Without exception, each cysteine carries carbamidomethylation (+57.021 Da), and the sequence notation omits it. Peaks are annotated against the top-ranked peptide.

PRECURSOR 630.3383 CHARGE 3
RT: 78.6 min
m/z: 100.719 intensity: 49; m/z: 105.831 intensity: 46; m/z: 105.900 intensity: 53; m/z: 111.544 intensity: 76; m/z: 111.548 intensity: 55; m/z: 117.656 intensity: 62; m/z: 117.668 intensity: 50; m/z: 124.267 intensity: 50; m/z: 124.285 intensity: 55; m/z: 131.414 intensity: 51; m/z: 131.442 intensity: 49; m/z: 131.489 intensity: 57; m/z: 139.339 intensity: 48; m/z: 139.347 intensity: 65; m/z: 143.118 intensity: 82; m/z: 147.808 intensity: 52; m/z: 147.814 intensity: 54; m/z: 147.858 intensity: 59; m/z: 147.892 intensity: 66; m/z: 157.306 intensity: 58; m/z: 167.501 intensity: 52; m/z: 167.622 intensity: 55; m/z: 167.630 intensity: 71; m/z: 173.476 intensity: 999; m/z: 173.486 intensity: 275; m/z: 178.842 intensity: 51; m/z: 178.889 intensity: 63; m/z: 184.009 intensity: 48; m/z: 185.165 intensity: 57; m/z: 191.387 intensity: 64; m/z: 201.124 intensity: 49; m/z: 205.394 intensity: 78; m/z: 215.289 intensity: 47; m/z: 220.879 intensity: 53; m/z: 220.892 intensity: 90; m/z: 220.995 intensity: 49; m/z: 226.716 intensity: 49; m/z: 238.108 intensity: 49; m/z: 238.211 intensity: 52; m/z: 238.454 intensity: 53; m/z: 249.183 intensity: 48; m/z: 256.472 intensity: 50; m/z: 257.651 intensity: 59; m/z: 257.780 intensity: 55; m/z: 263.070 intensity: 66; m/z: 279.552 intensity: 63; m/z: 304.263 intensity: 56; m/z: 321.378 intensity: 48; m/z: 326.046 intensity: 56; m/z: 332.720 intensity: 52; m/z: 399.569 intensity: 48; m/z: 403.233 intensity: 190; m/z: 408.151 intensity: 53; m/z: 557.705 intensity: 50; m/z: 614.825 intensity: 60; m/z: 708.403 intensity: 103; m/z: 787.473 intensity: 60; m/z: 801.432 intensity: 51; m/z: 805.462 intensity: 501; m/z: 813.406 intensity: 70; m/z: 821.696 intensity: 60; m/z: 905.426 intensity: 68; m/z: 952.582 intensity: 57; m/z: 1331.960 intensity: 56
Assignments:
708.40 → y6
805.46 → y7 +P
403.23 → y7++
813.41 → b8
185.17 → a2
Sequence: VLEEGGDLATVPSIAYVR, probability 60%; or other, probability 40%

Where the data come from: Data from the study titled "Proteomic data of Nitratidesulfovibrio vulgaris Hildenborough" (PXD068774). Species: Nitratidesulfovibrio vulgaris str. Hildenborough. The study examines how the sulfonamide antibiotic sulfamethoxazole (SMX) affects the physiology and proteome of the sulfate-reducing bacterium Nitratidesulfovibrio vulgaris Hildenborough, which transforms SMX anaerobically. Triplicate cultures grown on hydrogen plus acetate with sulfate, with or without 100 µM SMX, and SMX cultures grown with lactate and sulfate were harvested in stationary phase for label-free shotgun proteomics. The sample: strain: Hildenborough DSM 644; material: whole cell pellet; treatment: no sulfamethoxazole; dose: 0 µM; medium: hydrogen, acetate, sulfate; time: day 31, late stationary phase; extract: tryptic digest of crude extract. For digestion, trypsin was used. Fragment spectra were generated by HCD and measured on Orbitrap Fusion.